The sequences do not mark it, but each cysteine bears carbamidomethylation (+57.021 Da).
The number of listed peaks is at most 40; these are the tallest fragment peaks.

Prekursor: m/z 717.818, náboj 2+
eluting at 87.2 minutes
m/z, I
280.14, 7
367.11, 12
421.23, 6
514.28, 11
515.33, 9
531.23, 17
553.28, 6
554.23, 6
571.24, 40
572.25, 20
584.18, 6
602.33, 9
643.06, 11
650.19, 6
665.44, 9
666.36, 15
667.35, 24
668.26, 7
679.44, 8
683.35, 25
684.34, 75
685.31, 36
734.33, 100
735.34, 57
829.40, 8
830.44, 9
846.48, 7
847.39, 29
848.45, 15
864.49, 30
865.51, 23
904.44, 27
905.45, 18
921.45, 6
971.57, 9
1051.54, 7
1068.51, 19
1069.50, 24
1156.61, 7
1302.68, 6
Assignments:
  734.33 y6
  684.34 b7-NH3
  735.34 y6 13C
  571.24 y5
  685.31 b7-NH3 13C
  864.49 b8
  847.39 y7
  904.44 y8
  683.35 b7-H2O
  572.25 y5 13C
  1068.51 b10
  905.45 y8 13C
  531.23 b5
  848.45 y7 13C
  367.11 y3
  514.28 y4
  830.44 y7-NH3
  829.40 y7-H2O
  1051.54 b10-NH3
  846.48 b8-H2O
  280.14 y2
  553.28 y5-H2O
  921.45 b9
  1302.68 b12
Shortlist:
1) SSNNQGIYGFSFN, high, 99%
Mods: none
Theoretical neutral mass: 1433.6212 Da
Source protein: P146 adhesin like-protein, p97 paralog (p146, Q5ZZM3)
Protein positions: 863-875
Taxon: Mesomycoplasma hyopneumoniae
Measured neutral mass: 1433.621 Da
Peptide ends: one end was not made by the enzyme

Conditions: Species listed for the study: Mesomycoplasma hyopneumoniae 232 and Mycoplasma feriruminatoris. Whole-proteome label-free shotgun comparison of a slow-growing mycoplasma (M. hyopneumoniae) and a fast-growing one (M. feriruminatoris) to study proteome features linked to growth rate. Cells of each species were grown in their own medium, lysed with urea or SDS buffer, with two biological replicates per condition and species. Sample conditions: strain: 232; material: cells; medium: Hayflick medium without glucose with 0.5% sodium pyruvate; time: 48 h growth. Proteolysis: trypsin. Measured on LTQ Orbitrap Velos (CID). Expect fragment mass errors of up to 0.5 m/z.